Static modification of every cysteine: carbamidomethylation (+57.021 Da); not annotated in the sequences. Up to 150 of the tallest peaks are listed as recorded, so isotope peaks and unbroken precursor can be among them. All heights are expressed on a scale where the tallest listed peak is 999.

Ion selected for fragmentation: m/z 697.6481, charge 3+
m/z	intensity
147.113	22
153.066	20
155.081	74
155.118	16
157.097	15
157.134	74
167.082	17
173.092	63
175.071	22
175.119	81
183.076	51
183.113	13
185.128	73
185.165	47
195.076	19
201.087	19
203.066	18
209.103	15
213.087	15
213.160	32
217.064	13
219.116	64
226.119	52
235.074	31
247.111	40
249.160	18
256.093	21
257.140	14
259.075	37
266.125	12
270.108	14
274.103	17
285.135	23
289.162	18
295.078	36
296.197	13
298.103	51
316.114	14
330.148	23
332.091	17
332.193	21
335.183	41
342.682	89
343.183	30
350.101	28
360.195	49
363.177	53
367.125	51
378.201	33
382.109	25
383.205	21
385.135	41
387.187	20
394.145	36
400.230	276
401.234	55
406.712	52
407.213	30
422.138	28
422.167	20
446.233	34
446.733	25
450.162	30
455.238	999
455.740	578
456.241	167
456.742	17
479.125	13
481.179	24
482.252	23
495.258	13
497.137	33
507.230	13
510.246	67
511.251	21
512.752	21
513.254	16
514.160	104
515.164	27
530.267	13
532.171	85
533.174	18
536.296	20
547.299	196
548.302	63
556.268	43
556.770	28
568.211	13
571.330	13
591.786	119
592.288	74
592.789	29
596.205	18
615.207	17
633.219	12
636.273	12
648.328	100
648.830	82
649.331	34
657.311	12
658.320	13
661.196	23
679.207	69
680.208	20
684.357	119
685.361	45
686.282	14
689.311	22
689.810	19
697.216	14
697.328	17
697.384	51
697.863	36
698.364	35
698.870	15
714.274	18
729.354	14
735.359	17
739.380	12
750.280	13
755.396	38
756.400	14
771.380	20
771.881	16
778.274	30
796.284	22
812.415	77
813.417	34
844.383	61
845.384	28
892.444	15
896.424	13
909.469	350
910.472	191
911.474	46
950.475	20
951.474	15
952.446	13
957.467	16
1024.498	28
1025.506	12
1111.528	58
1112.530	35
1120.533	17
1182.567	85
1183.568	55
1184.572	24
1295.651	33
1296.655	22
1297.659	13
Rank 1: EADSM(ox)M(ox)VIASDPGAHFPQR
Match probability: 99%
Close rivals: none
Formula: C87H135N25O31S2
Intensity explained: 83%
Observed mass: 2089.922 Da
Ions assigned:
175.12	y1
400.23	y3
547.30	y4
684.36	y5
342.68	y5(2+)
755.40	y6
378.20	y6(2+)
812.42	y7
406.71	y7(2+)
909.47	y8
455.24	y8(2+)
1024.50	y9
512.75	y9(2+)
1111.53	y10
556.27	y10(2+)
1182.57	y11
591.79	y11(2+)
1295.65	y12
648.33	y12(2+)
771.38	y14(2+)
201.09	b2
316.11	b3
796.28	b7
383.21	y3-NH3
530.27	y4-NH3
892.44	y8-NH3
739.38	y14-CH4SO(2+)
183.08	b2-H2O
298.10	b3-H2O
385.14	b4-H2O
532.17	b5-H2O
633.22	b6-CH4SO
679.21	b6-H2O
778.27	b7-H2O
173.09	a2
155.08	internal PG
157.13	internal IA-CO
175.07	internal DS-CO
185.13	internal IA
185.17	internal VI-CO
203.07	internal DS
209.10	internal AH
213.09	internal DP
213.16	internal VI
217.06	internal SM(ox)-H2O
219.12	internal M(ox)V-CO
226.12	internal PQ
235.07	internal SM(ox)
247.11	internal M(ox)V
256.09	internal ADS-H2O
257.14	internal HF-CO
266.13	internal GAH
270.11	internal DPG
274.10	internal ADS
285.14	internal HF
295.08	internal M(ox)M(ox)
332.09	internal DSM(ox)-H2O
350.10	internal DSM(ox)
360.20	internal M(ox)VI
363.18	internal PGAH
382.11	internal SM(ox)M(ox)
387.19	internal IASD
394.15	internal M(ox)M(ox)V
481.18	internal SM(ox)M(ox)V
497.14	internal DSM(ox)M(ox)
507.23	internal M(ox)M(ox)VI
510.25	internal HFPQ
343.18	y5(2+) isotope
401.23	y3 isotope
407.21	y7(2+) isotope
455.74	y8(2+) isotope
456.24	y8(2+) 2nd isotope
456.74	y8(2+) 3rd isotope
511.25	internal HFPQ isotope
513.25	y9(2+) isotope
533.17	b5-H2O isotope
548.30	y4 isotope
556.77	y10(2+) isotope
592.29	y11(2+) isotope
592.79	y11(2+) 2nd isotope
648.83	y12(2+) isotope
649.33	y12(2+) 2nd isotope
680.21	b6-H2O isotope
685.36	y5 isotope
756.40	y6 isotope
771.88	y14(2+) isotope
813.42	y7 isotope
910.47	y8 isotope
911.47	y8 2nd isotope
1025.51	y9 isotope
1112.53	y10 isotope
1183.57	y11 isotope
1184.57	y11 2nd isotope
1296.66	y12 isotope
1297.66	y12 2nd isotope
Likely also present: QM(ox)YLNAYYGGAK (2+, m/z 697.83): y1 147.11, y4 332.19, y5 495.26, y6 658.32, y7 729.35

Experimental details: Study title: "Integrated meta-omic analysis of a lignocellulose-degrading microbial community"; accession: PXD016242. Experimental condition: organism: SEM1b microbial consortium (Ruminiclostridium thermocellum, Coprothermobacter proteolyticus, Methanothermobacter thermautotrophicus and others); material: cells from culture; medium: spruce cellulose medium; time: 23 h. Digestion of the proteins employed trypsin. Mass spectrometer: Q Exactive. Fragmentation method: HCD.